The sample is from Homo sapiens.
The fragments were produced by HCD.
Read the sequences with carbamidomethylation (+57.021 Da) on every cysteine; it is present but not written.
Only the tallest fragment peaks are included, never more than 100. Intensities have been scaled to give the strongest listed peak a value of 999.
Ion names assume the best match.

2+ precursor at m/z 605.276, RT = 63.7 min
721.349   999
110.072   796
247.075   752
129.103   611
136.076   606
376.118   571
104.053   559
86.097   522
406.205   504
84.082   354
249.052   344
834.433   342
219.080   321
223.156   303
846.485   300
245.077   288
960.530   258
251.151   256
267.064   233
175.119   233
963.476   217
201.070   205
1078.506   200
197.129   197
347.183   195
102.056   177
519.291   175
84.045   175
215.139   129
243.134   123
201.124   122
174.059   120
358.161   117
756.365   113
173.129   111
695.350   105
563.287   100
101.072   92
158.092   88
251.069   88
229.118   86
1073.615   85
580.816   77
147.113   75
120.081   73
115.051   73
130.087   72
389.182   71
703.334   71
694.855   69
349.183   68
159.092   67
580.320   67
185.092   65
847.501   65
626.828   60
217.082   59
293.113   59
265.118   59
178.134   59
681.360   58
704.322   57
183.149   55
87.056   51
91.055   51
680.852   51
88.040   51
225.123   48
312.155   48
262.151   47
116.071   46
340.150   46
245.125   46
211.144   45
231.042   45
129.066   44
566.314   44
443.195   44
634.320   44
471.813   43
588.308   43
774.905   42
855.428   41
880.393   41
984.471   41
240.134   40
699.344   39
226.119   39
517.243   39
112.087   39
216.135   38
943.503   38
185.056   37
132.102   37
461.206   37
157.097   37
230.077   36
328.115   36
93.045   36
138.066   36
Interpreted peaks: y1 = 175.12, y2 = 262.15, y3 = 349.18, y4 = 406.21, y5 = 519.29, y7 = 721.35, y8 = 834.43, y9 = 963.48, y10 = 1078.51, b2 = 247.08, b3 = 376.12, y1-NH3 = 158.09, y2-NH3 = 245.13, y4-NH3 = 389.18, y6-H2O = 588.31, y7-H2O = 703.33, y7-NH3 = 704.32, a2 = 219.08, int. DEI-H2O = 340.15, int. DEI = 358.16, imm. E-H2O = 84.05, imm. L/I = 86.10, imm. D = 88.04, imm. E = 102.06, imm. M = 104.05, imm. R-NH3 = 112.09
Call: MDEIDSIGSSR (confident, 99%)
Calculated mass: 1208.5343 Da
Share of listed intensity explained: 43%
Source protein: 26S proteasome regulatory subunit 8 (PSMC5, P62195)
Organism: Homo sapiens